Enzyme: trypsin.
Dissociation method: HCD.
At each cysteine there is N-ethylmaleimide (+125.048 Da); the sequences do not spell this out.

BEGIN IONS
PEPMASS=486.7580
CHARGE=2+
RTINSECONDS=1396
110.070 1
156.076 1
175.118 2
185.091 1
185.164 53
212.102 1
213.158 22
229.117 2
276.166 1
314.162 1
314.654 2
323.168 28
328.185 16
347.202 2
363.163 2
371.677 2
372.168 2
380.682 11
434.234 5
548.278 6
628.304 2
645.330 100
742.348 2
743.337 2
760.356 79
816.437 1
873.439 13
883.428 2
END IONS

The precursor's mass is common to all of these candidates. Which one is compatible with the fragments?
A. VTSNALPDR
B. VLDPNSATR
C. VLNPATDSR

B, sequence VLDPNSATR. b and y ions matched in the spectrum: 2 for A, 12 for B and 5 for C.

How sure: 0.99
Ion assignments: 175.118 y1, 185.164 a2, 212.102 PN internal, 213.158 b2, 229.117 LD internal, 276.166 y2, 314.162 y6-H2O++, 314.654 y6-NH3++, 323.168 y6++, 328.185 b3, 347.202 y3, 371.677 y7-H2O++, 372.168 y7-NH3++, 380.682 y7++, 434.234 y4, 548.278 y5, 628.304 y6-NH3, 645.330 y6, 742.348 y7-H2O, 760.356 y7, 873.439 y8